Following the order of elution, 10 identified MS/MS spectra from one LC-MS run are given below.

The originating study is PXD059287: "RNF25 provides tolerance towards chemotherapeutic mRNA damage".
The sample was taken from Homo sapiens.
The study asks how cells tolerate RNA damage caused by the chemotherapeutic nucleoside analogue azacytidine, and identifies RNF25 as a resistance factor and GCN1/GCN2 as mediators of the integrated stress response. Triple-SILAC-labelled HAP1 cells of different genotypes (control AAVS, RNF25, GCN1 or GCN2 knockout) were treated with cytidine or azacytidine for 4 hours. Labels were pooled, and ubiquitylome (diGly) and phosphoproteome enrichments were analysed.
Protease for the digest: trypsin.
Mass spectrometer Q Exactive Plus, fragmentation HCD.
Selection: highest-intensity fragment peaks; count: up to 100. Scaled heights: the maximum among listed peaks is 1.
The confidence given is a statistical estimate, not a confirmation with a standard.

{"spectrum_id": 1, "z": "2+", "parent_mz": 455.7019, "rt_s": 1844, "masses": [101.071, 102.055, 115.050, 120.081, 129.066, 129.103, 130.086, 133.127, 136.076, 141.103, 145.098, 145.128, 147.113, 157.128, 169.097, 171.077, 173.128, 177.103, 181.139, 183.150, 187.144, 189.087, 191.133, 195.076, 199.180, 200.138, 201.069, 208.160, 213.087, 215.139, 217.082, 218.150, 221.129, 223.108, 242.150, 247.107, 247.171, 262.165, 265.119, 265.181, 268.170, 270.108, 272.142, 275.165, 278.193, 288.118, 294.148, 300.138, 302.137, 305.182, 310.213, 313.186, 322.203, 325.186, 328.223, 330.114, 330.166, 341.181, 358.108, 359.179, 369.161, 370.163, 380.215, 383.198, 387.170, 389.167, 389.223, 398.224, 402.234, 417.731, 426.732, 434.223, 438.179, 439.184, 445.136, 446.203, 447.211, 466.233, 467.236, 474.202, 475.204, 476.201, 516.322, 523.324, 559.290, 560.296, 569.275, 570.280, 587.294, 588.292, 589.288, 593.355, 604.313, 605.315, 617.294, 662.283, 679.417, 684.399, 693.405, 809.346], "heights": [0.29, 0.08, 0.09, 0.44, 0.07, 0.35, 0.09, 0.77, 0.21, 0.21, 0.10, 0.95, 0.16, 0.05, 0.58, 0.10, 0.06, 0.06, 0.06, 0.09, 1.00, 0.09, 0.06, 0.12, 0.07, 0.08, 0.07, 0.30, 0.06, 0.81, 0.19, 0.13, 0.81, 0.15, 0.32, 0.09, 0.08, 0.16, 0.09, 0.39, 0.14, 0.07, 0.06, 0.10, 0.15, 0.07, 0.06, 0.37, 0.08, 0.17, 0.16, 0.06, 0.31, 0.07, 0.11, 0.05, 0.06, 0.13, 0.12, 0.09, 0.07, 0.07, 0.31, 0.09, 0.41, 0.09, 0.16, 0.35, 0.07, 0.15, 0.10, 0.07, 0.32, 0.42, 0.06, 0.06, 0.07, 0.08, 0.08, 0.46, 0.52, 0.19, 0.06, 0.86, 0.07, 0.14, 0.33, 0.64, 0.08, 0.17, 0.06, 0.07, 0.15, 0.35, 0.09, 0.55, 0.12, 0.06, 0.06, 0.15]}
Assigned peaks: 147.113 [y1+] | 218.150 [y2+] | 305.182 [y3+] | 434.223 [y4+] | 662.283 [y5+] | 809.346 [y6+] | 129.103 [y1-H2O+] | 130.086 [y1-NH3+] | 200.138 [y2-H2O+] | 221.129 [a2+] | 102.055 [E immonium] | 120.081 [F immonium]
Call: TFC[+125.0477]ESAK [very likely]

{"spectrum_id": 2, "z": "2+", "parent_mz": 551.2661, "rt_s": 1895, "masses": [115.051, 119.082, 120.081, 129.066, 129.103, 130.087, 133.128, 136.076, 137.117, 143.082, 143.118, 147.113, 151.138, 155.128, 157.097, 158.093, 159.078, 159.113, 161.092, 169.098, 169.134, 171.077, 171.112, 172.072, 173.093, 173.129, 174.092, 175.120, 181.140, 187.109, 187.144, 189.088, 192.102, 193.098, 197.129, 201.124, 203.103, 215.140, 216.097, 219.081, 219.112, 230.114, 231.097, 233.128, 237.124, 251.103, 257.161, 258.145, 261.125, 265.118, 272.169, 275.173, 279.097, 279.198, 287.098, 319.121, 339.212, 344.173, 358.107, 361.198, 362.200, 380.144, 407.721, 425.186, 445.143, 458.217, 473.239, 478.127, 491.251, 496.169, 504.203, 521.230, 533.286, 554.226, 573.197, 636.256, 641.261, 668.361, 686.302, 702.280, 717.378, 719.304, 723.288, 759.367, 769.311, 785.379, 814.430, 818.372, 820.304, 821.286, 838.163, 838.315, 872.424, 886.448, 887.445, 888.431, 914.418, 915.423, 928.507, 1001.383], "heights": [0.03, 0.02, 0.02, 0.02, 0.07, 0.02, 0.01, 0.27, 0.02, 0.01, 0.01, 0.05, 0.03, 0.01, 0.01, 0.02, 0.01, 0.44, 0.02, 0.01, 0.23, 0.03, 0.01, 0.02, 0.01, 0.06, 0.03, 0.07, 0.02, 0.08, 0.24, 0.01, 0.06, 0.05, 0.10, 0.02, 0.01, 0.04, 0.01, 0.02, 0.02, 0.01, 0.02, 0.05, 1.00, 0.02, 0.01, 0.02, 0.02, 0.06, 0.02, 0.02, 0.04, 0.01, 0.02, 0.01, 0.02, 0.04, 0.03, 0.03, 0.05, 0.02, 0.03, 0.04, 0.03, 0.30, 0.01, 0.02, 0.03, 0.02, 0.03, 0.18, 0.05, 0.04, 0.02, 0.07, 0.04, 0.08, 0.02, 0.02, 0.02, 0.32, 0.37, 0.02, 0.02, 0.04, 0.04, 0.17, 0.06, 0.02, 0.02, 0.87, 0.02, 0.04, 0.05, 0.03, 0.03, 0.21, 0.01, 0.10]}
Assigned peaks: 147.113 [y1+] | 275.173 [y2+] | 362.200 [y3+] | 491.251 [y4+] | 719.304 [y5+] | 818.372 [y6+] | 915.423 [y7+] | 458.217 [y7++] | 187.109 [b2+] | 129.103 [y1-H2O+] | 130.087 [y1-NH3+] | 257.161 [y2-H2O+] | 258.145 [y2-NH3+] | 473.239 [y4-H2O+] | 237.124 [y4-H2O++] | 702.280 [y5-NH3+] | 169.098 [b2-H2O+] | 159.113 [a2+] | 425.186 [int PVC[+125.0477]] | 445.143 [int C[+125.0477]ES] | 554.226 [int PVC[+125.0477]E] | 573.197 [int C[+125.0477]ESQ] | 641.261 [int PVC[+125.0477]ES]
Call: SVPVC[+125.0477]ESQK [very likely]

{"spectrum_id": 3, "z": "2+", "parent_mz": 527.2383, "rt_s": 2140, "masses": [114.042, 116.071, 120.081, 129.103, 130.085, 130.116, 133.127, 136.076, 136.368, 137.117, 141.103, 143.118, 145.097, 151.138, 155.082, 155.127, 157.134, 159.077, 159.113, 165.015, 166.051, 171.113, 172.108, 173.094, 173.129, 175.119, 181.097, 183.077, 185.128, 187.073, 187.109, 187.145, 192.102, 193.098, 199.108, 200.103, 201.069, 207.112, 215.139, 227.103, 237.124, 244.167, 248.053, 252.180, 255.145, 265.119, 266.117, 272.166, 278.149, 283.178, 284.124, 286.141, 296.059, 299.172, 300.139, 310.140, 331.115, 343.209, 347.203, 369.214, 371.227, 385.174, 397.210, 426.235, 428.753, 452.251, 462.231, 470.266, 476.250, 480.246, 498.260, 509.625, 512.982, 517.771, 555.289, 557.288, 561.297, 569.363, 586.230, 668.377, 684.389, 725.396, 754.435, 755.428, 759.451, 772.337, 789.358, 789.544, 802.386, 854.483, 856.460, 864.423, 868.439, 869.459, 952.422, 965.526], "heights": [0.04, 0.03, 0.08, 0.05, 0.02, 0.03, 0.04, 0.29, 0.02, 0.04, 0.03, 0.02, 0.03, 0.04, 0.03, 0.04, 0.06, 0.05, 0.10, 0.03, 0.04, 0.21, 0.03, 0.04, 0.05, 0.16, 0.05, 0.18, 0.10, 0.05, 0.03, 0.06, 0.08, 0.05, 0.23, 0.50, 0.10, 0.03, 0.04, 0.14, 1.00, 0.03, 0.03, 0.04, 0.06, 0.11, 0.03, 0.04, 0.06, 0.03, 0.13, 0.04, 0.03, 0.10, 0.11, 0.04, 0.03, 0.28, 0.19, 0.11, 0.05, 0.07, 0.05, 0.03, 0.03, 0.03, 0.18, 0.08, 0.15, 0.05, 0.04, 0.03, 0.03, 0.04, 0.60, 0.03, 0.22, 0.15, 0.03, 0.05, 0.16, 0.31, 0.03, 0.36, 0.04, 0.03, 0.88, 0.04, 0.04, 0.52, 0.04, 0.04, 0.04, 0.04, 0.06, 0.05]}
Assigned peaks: 175.119 [y1+] | 347.203 [y3+] | 462.231 [y4+] | 561.297 [y5+] | 789.358 [y6+] | 952.422 [y7+] | 265.119 [b2+] | 772.337 [y6-NH3+] | 237.124 [a2+] | 286.141 [int VDA] | 136.076 [Y immonium]
Call: TYC[+125.0477]VDATR [very likely]
Likely also present: TPEGLPDAPR/2 at m/z 526.77, with 199.108 [b2+] | 343.209 [y3+] | 385.174 [b4+] | 498.260 [b5+] | 555.289 [y5+] | 668.377 [y6+] | 725.396 [y7+]

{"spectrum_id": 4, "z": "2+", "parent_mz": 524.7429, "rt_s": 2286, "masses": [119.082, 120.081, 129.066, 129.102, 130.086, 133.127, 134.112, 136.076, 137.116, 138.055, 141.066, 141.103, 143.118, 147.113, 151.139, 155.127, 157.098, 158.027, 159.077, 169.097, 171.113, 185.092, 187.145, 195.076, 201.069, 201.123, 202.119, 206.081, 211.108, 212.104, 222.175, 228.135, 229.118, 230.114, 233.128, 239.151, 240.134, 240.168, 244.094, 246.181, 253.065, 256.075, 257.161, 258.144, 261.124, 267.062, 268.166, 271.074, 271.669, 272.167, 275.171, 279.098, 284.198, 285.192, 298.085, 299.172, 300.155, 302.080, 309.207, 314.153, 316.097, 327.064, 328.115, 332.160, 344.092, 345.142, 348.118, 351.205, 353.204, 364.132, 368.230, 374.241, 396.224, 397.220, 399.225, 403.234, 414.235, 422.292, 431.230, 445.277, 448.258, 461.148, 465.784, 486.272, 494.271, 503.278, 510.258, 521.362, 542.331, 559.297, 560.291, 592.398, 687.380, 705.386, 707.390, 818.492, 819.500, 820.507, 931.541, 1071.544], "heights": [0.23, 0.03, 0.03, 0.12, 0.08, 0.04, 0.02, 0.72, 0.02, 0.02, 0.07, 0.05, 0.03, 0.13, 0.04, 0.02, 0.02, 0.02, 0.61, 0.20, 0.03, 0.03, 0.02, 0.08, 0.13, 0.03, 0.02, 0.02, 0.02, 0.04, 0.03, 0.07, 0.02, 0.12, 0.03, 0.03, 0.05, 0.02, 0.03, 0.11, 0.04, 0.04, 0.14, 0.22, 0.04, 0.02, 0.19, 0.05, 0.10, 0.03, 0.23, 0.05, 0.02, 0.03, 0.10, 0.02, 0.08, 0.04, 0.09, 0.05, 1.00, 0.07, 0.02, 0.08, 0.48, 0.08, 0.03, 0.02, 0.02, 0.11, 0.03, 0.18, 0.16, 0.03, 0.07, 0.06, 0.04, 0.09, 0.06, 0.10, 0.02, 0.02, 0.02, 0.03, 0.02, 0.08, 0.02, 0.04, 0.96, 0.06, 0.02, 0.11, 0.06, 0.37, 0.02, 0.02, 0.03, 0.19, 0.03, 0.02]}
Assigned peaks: 147.113 [y1+] | 275.171 [y2+] | 374.241 [y3+] | 445.277 [y4+] | 542.331 [y5+] | 271.669 [y5++] | 353.204 [y6++] | 344.092 [b2+] | 129.102 [y1-H2O+] | 130.086 [y1-NH3+] | 257.161 [y2-H2O+] | 258.144 [y2-NH3+] | 316.097 [a2+] | 141.103 [int PA-CO] | 143.118 [int AV-CO] | 169.097 [int PA] | 171.113 [int AV] | 228.135 [int VQ] | 233.128 [int YP-CO] | 261.124 [int YP] | 268.166 [int PAV] | 299.172 [int AVQ] | 332.160 [int YPA] | 396.224 [int PAVQ] | 431.230 [int YPAV] | 136.076 [Y immonium]
Call: DC[+125.0477]YPAVQK [very likely]

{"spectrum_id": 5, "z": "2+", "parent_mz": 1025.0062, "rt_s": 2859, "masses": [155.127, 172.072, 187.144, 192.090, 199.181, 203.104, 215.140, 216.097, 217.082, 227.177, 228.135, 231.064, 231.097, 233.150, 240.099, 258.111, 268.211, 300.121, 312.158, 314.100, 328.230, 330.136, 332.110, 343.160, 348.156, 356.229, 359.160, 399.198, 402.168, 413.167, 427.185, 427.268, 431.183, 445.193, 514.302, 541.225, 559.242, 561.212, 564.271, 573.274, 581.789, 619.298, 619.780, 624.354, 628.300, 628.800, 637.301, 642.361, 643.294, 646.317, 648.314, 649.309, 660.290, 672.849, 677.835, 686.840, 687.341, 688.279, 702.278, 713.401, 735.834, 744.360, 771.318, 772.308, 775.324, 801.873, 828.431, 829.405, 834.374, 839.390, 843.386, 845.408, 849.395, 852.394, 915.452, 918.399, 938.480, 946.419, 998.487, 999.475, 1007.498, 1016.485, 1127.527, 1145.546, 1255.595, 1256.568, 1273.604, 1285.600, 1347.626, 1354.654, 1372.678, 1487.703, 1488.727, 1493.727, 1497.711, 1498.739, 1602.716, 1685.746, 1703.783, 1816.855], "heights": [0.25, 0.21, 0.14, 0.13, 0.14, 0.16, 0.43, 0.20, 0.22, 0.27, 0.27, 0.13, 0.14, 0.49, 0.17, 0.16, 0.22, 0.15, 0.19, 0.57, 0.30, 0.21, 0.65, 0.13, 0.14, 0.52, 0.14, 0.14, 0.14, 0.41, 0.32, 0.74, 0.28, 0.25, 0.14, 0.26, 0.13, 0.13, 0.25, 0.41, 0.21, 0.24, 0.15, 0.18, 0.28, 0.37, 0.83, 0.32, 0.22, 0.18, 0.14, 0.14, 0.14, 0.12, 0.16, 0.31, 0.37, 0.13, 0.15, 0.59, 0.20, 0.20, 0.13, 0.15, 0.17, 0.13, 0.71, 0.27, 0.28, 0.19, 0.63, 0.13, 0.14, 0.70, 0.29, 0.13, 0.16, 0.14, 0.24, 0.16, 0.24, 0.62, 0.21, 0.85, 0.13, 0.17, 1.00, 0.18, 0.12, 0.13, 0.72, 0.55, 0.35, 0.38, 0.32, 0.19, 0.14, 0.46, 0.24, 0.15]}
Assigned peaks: 233.150 [y2+] | 356.229 [b2+] | 427.268 [b3+] | 514.302 [b4+] | 642.361 [b5+] | 713.401 [b6+] | 828.431 [b7+] | 915.452 [b8+] | 1016.485 [b9+] | 1145.546 [b10+] | 573.274 [b10++] | 1273.604 [b11+] | 637.301 [b11++] | 1372.678 [b12+] | 686.840 [b12++] | 1487.703 [b13+] | 744.360 [b13++] | 1602.716 [b14+] | 801.873 [b14++] | 1703.783 [b15+] | 852.394 [b15++] | 1816.855 [b16+] | 215.140 [y2-H2O+] | 624.354 [b5-H2O+] | 998.487 [b9-H2O+] | 999.475 [b9-NH3+] | 1127.527 [b10-H2O+] | 564.271 [b10-H2O++] | 1255.595 [b11-H2O+] | 1256.568 [b11-NH3+] | 628.300 [b11-H2O++] | 628.800 [b11-NH3++] | 1354.654 [b12-H2O+] | 677.835 [b12-H2O++] | 735.834 [b13-NH3++] | 1685.746 [b15-H2O+] | 843.386 [b15-H2O++] | 328.230 [a2+] | 199.181 [int IL-CO] | 203.104 [int TE-CO] | 216.097 [int SQ] | 217.082 [int DT] | 227.177 [int IL] | 228.135 [int QV] | 231.064 [int DD] | 231.097 [int TE] | 240.099 [int EQ-H2O] | 258.111 [int EQ] | 314.100 [int DDT-H2O] | 332.110 [int DDT] | 343.160 [int QVD] | 359.160 [int TEQ] | 445.193 [int DDTI] | 687.341 [b12++ 13C]
Call: K(+114.04)LASQADSTEQVDDTILT [near certain]

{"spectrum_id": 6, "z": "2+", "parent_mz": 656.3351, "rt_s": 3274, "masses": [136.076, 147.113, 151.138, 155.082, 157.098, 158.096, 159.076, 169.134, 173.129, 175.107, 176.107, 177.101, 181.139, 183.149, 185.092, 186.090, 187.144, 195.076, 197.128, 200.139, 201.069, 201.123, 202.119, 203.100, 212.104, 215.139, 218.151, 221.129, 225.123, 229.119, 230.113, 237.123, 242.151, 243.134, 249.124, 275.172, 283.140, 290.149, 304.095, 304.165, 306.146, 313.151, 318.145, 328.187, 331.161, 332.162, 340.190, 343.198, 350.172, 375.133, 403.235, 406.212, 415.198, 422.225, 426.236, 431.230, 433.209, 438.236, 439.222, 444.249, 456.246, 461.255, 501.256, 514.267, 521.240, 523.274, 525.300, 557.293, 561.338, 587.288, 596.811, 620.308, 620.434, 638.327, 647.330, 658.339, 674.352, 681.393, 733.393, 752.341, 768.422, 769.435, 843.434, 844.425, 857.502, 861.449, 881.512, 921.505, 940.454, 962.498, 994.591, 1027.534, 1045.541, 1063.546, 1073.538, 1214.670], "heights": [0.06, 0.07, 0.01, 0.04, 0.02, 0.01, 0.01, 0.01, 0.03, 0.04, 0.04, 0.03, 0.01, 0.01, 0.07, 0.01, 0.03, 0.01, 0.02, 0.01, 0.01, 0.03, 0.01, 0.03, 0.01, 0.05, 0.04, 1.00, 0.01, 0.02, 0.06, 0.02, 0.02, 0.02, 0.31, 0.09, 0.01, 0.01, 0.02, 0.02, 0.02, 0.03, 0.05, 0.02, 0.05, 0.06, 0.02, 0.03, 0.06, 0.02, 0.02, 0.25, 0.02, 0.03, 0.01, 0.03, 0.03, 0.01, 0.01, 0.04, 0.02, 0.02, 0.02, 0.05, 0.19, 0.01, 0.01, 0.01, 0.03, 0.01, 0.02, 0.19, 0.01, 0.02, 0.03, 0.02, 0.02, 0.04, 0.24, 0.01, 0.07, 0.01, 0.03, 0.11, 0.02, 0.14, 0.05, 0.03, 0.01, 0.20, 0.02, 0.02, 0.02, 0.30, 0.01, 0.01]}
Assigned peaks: 147.113 [y1+] | 218.151 [y2+] | 275.172 [y3+] | 406.212 [y4+] | 521.240 [y5+] | 620.308 [y6+] | 733.393 [y7+] | 861.449 [y8+] | 431.230 [y8++] | 962.498 [y9+] | 1063.546 [y10+] | 249.124 [b2+] | 350.172 [b3+] | 200.139 [y2-H2O+] | 201.123 [y2-NH3+] | 843.434 [y8-H2O+] | 844.425 [y8-NH3+] | 422.225 [y8-H2O++] | 1045.541 [y10-H2O+] | 523.274 [y10-H2O++] | 596.811 [y11-H2O++] | 332.162 [b3-H2O+] | 433.209 [b4-H2O+] | 674.352 [b6-H2O+] | 221.129 [a2+] | 647.330 [precursor-H2O++] | 202.119 [int TQ-CO] | 212.104 [int TQ-H2O] | 230.113 [int TQ] | 242.151 [int QL] | 304.095 [int DMG] | 313.151 [int TTQ-H2O] | 328.187 [int LVD] | 331.161 [int TTQ] | 343.198 [int TQL] | 375.133 [int DMGA] | 444.249 [int TTQL] | 456.246 [int QLVD]
Call: TFTTQLVDMGAK [near certain]

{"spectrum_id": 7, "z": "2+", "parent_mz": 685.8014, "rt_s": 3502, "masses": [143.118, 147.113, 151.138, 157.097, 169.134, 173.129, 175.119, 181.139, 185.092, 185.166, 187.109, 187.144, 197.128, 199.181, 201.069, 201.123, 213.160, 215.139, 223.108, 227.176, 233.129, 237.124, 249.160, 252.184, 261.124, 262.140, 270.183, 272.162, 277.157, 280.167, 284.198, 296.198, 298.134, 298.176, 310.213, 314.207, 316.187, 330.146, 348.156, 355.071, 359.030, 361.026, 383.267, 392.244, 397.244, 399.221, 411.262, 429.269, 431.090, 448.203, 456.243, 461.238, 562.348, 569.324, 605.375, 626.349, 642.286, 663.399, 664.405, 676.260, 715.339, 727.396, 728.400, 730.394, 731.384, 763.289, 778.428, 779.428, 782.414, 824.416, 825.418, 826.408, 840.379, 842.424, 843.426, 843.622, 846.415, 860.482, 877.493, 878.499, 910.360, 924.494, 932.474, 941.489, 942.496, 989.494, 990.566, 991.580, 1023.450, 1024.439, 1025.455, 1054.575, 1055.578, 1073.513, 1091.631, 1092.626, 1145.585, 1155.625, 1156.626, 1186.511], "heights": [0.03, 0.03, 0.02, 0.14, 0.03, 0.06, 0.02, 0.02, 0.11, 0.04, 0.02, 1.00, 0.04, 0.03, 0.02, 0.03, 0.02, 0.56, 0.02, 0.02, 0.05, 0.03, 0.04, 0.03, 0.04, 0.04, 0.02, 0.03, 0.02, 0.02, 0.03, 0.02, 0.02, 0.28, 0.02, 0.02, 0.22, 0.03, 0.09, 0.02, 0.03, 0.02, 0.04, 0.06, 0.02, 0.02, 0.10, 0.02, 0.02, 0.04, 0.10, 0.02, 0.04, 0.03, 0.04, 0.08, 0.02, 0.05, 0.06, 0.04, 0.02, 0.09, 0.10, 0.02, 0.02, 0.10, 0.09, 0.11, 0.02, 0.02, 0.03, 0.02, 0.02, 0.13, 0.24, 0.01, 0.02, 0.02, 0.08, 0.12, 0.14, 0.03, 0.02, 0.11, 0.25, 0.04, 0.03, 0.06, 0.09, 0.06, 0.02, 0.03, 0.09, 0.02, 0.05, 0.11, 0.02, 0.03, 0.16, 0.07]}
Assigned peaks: 147.113 [y1+] | 262.140 [y2+] | 448.203 [y4+] | 676.260 [y5+] | 763.289 [y6+] | 910.360 [y7+] | 1023.450 [y8+] | 1186.511 [y9+] | 642.286 [y10++] | 185.092 [b2+] | 348.156 [b3+] | 461.238 [b4+] | 330.146 [b3-H2O+] | 157.097 [a2+]
Call: SPYLFSC[+125.0477]GEDK [very likely]

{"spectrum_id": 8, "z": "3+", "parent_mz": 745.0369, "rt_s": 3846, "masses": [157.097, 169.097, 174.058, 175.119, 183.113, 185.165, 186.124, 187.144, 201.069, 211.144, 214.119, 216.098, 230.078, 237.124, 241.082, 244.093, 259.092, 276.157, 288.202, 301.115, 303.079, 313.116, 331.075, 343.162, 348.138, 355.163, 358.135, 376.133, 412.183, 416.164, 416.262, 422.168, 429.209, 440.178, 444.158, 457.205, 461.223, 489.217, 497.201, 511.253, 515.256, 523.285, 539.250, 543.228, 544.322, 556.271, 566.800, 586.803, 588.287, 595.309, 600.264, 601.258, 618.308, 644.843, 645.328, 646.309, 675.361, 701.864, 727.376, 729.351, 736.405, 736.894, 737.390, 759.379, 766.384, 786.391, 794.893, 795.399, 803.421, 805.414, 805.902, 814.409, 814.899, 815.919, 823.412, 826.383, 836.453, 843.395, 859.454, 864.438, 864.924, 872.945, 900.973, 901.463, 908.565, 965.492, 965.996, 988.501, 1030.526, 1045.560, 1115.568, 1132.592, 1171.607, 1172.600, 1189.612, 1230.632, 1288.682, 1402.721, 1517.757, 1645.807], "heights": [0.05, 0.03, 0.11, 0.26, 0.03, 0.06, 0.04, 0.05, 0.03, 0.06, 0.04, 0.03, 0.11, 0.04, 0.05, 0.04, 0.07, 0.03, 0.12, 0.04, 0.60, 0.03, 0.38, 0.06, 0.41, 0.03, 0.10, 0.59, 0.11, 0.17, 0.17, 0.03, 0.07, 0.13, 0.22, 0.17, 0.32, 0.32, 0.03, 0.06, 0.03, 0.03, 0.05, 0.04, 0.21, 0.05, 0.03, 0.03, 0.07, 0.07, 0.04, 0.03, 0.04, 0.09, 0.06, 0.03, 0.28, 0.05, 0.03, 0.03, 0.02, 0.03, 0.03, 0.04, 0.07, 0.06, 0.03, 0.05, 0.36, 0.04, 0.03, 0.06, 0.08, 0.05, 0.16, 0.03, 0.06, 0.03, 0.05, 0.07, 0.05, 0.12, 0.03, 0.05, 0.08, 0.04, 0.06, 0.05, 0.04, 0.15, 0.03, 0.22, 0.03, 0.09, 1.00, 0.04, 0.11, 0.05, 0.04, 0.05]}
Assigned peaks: 175.119 [y1+] | 288.202 [y2+] | 416.262 [y3+] | 544.322 [y4+] | 675.361 [y5+] | 803.421 [y6+] | 1045.560 [y7+] | 523.285 [y7++] | 1132.592 [y8+] | 566.800 [y8++] | 1189.612 [y9+] | 595.309 [y9++] | 1288.682 [y10+] | 644.843 [y10++] | 1402.721 [y11+] | 701.864 [y11++] | 1517.757 [y12+] | 759.379 [y12++] | 794.893 [y13++] | 1645.807 [y14+] | 823.412 [y14++] | 872.945 [y15++] | 376.133 [b2+] | 489.217 [b3+] | 588.287 [b4+] | 786.391 [y6-NH3+] | 1115.568 [y8-NH3+] | 1171.607 [y9-H2O+] | 586.803 [y9-NH3++] | 814.409 [y14-H2O++] | 814.899 [y14-NH3++] | 864.438 [y15-NH3++] | 201.069 [a1+] | 348.138 [a2+] | 461.223 [a3+] | 157.097 [int VG] | 186.124 [int NV-CO] | 214.119 [int NV] | 230.078 [int DN] | 244.093 [int GAD] | 301.115 [int ADN] | 343.162 [int VGAD] | 358.135 [int GADN] | 515.256 [int GSK[+114.0429]Q] | 795.399 [y13++ 13C]
Call: C[+125.0477]FIVGADNVGSK[+114.0429]QMQQIR [very likely]

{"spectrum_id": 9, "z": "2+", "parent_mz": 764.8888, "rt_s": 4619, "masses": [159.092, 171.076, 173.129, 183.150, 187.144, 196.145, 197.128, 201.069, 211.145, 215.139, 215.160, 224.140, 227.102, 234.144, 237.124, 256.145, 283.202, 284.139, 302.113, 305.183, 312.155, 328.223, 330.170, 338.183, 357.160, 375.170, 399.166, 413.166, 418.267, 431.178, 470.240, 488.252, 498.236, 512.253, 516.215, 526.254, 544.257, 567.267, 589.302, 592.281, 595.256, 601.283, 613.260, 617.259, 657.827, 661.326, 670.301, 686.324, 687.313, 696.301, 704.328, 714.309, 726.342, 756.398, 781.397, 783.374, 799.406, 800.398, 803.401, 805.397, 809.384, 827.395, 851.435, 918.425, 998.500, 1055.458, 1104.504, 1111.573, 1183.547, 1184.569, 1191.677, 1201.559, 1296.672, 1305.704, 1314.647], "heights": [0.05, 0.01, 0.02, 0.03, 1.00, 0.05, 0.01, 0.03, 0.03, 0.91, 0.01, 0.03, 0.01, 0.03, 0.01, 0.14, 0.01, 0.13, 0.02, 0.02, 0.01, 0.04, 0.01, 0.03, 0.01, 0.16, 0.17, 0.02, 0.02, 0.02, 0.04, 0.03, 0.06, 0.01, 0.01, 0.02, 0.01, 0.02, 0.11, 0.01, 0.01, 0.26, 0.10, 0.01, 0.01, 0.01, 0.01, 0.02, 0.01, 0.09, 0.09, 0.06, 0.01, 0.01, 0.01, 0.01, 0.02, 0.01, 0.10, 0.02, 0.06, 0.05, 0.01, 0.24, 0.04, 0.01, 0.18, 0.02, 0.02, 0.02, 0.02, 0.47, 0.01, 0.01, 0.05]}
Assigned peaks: 375.170 [y2+] | 488.252 [y3+] | 589.302 [y4+] | 704.328 [y5+] | 803.401 [y6+] | 918.425 [y7+] | 1104.504 [y8+] | 1201.559 [y9+] | 601.283 [y9++] | 1314.647 [y10+] | 657.827 [y10++] | 215.139 [b2+] | 328.223 [b3+] | 357.160 [y2-H2O+] | 686.324 [y5-H2O+] | 1183.547 [y9-H2O+] | 592.281 [y9-H2O++] | 197.128 [b2-H2O+] | 187.144 [a2+] | 183.150 [int IP-CO] | 211.145 [int IP] | 256.145 [int PW-CO] | 284.139 [int PW] | 302.113 [int WD] | 399.166 [int PWD] | 431.178 [int DVDT] | 498.236 [int PWDV] | 512.253 [int IPWD] | 613.260 [int PWDVD] | 714.309 [int PWDVDT] | 159.092 [W immonium]
Call: TIIPWDVDTIC[+125.0477]K [very likely]

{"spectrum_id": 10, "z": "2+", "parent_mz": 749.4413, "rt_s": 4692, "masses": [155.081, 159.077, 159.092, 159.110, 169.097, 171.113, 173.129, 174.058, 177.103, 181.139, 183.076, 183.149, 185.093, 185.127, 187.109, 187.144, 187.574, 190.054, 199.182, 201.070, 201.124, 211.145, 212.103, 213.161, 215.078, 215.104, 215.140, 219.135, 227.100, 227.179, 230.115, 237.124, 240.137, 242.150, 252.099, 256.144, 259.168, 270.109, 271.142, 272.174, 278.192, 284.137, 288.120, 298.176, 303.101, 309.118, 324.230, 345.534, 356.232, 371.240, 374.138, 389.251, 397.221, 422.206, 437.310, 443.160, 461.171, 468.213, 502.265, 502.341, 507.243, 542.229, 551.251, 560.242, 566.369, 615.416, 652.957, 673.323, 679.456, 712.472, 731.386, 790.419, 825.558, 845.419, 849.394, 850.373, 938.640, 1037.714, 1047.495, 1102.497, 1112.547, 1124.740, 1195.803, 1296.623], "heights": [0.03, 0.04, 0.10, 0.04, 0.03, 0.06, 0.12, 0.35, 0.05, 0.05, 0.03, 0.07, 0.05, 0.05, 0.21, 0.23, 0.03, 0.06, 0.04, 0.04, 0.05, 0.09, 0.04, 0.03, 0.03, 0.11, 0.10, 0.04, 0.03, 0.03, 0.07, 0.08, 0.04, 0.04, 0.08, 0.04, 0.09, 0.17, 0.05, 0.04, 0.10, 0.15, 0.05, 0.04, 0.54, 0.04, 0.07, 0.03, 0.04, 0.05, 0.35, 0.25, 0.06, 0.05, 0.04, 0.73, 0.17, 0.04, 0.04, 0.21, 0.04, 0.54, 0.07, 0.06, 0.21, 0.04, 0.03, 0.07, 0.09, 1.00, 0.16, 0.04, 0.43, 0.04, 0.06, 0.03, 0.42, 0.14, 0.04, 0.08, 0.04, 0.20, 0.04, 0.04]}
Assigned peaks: 389.251 [y2+] | 502.341 [y3+] | 615.416 [y4+] | 712.472 [y5+] | 825.558 [y6+] | 938.640 [y7+] | 1037.714 [y8+] | 1124.740 [y9+] | 174.058 [b1+] | 303.101 [b2+] | 374.138 [b3+] | 461.171 [b4+] | 560.242 [b5+] | 673.323 [b6+] | 371.240 [y2-H2O+] | 443.160 [b4-H2O+] | 542.229 [b5-H2O+] | 159.077 [int AS] | 169.097 [int SV-H2O] | 183.149 [int LP-CO] | 187.109 [int SV] | 211.145 [int LP] | 213.161 [int VI] | 270.109 [int EAS-H2O] | 288.120 [int EAS] | 324.230 [int ILP] | 356.232 [int LK(+114.04)] | 437.310 [int ILPI] | 566.369 [int PILK(+114.04)]
Call: (+42.01)-MEASVILPILK(+114.04)K [very likely] / (+42.01)-MEASVILPILKK(+114.04) [long shot]
Too few site-determining ions to place the modification firmly.